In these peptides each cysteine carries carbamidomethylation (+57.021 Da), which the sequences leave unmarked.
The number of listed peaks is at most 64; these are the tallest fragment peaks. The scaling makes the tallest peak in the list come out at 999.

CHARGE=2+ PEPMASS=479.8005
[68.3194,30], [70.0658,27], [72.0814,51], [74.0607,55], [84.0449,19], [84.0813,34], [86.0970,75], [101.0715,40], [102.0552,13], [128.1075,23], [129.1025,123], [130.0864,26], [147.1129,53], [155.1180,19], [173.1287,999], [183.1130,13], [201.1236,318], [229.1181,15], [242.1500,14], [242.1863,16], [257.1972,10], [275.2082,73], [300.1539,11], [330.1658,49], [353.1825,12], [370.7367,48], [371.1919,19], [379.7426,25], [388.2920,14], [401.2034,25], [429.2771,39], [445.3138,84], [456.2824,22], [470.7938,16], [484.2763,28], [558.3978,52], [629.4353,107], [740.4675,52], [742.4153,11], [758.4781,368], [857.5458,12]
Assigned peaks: a2 (173.1287), y7 (758.4781), b2 (201.1236), y1-H2O (129.1025), y6 (629.4353), y4 (445.3138), imm L/I (86.0970), y2 (275.2082), a1 (74.0607), y1 (147.1129), y5 (558.3978), y7-H2O (740.4675), imm V (72.0814), b3 (330.1658), y7-H2O++ (370.7367), y8++ (429.2771), imm K-NH3 (84.0813), y1-NH3 (130.0864), b4 (401.2034), y7++ (379.7426), EALG internal (371.1919), imm E-H2O (84.0449), precursor-H2O++ (470.7938), LK internal (242.1863), VE internal (229.1181), ALG internal (242.1500), y3 (388.2920), imm E (102.0552), b2-H2O (183.1130), y8 (857.5458), VEA internal (300.1539), y2-H2O (257.1972)
Peptide: TVEALGLKK (0.99)
Chemical formula: C43H79N11O13
Calculated mass: 957.5859 Da
Share of listed intensity explained: 93%
Cleavages seen: 8 of 8
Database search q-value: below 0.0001
Protein: Large ribosomal subunit protein uL30 (rpmD, P0A0F9)
Precursor neutral mass: 957.586 Da
Order taken from the database: none

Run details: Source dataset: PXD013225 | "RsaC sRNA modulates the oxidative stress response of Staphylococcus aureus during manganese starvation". Species sampled: Staphylococcus aureus. Cytoplasmic protein extracts from cells grown 6 h, trypsin digestion, label-free spectral count nanoLC-MS/MS (TripleTOF 5600 or Q Exactive), in triplicate. Conditions of this sample: material: cytoplasmic proteins; method: label-free nanoLC-MS/MS. Enzyme used for proteolysis: trypsin.